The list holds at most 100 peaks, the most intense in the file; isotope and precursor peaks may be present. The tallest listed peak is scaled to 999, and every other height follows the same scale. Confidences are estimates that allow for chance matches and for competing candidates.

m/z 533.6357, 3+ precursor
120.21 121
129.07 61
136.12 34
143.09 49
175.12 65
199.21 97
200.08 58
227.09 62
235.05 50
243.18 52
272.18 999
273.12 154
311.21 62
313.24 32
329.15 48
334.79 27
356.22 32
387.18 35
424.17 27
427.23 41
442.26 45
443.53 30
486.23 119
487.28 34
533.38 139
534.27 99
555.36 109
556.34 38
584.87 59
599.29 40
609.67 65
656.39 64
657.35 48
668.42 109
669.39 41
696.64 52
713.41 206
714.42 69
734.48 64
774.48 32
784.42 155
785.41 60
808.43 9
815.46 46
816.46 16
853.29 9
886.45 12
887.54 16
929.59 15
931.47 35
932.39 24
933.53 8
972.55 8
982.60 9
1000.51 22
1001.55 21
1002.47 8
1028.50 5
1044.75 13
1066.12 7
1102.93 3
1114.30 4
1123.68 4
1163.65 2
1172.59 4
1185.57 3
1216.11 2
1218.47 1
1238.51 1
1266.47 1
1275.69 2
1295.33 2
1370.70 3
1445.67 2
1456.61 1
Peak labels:
- 175.12: y1+
- 272.18: y2+
- 387.18: y3+
- 486.23: y4+
- 599.29: y5+
- 656.39: y6+
- 713.41: y7+
- 784.42: y8+
- 931.47: y9+
- 227.09: b2+
- 356.22: b3+
- 427.23: b4+
- 555.36: b5+
- 668.42: b6+
- 815.46: b7+
- 1000.51: b10+
- 734.48: y14-H2O++
- 199.21: a2+
- 120.21: F immonium
- 487.28: y4+ 13C
- 556.34: b5+ 13C
- 669.39: b6+ 13C
- 714.42: y7+ 13C
- 785.41: y8+ 13C
- 816.46: b7+ 13C
- 932.39: y9+ 13C
Proposed sequence: LLEAQLFAGGIVDPR
ID confidence: 0.99
Mods: none | Molecular formula: C73H119N19O21 | Precursor mass error: +1.5 ppm | Backbone bonds with an ion: 13 of 14 | Neutral mass: 1597.885 Da | Stretches of unproven order: none

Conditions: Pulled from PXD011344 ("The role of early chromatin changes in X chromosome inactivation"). Source species: Mus musculus. Sample conditions: strain: TX1072 female embryonic stem cell line or derived clone; material: embryonic stem cell nuclear extract; extract: anti-FLAG immunoprecipitation, on-bead digest. The protease used was trypsin. The mass spectrometer used was Orbitrap Fusion, with HCD as the fragmentation method. Fragment m/z values are accurate only to about 0.5.